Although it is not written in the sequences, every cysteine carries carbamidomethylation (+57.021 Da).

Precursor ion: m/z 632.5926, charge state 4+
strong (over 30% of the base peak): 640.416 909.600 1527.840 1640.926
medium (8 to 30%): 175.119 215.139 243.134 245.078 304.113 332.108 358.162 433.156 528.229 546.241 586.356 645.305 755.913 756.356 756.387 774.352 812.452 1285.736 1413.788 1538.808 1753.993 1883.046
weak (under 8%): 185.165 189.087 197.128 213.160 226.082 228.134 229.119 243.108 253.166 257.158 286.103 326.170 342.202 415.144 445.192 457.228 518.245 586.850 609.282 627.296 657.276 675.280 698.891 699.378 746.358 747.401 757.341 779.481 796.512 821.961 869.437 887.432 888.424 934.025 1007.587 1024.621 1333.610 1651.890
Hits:
1. TSDELVEIINQNFDLRPGVIVR (high, 99%)
PTMs: none; Theoretical neutral mass: 2526.3442 Da; Intensity explained: 86%; Bonds covered: 16 of 21; Measured neutral mass: 2526.341 Da
Annotation: 175.119 (y1); 185.165 (int(LV-CO)); 189.087 (b2); 213.160 (int(LV)); 215.139 (int(EL-CO)); 228.134 (int(IN)); 229.119 (int(VE)); 243.108 (int(NQ)); 243.134 (int(EL)); 245.078 (int(DE)); 257.158 (y2-NH3); 286.103 (b3-H2O); 304.113 (b3); 332.108 (int(SDE)); 342.202 (int(ELV)); 358.162 (int(DEL)); 415.144 (b4-H2O); 433.156 (b4); 445.192 (int(SDEL)); 457.228 (int(DELV)); 518.245 (a5); 528.229 (b5-H2O); 546.241 (b5); 586.356 (y10(2+)); 627.296 (b6-H2O); 640.416 (y6); 645.305 (b6); 698.891 (y12-NH3(2+)); 746.358 (a7); 755.913 (y13-NH3(2+)); 774.352 (b7); 779.481 (y7-NH3); 796.512 (y7); 812.452 (y14-NH3(2+)); 887.432 (b8); 909.600 (y8); 1007.587 (y9-NH3); 1024.621 (y9); 1285.736 (y11); 1413.788 (y12); 1527.840 (y13); 1640.926 (y14); 1753.993 (y15); 1883.046 (y16)

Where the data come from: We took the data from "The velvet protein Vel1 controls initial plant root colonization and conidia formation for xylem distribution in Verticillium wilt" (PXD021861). Source species: Verticillium dahliae JR2. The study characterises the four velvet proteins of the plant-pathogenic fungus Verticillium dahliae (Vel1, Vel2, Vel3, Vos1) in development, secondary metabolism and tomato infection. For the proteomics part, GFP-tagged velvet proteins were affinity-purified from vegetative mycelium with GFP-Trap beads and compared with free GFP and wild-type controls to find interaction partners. The proteins had been digested by trypsin. Which instrument? Q Exactive HF. Multiply charged fragments may be listed at their singly charged m/z, since the data were charge-deconvoluted.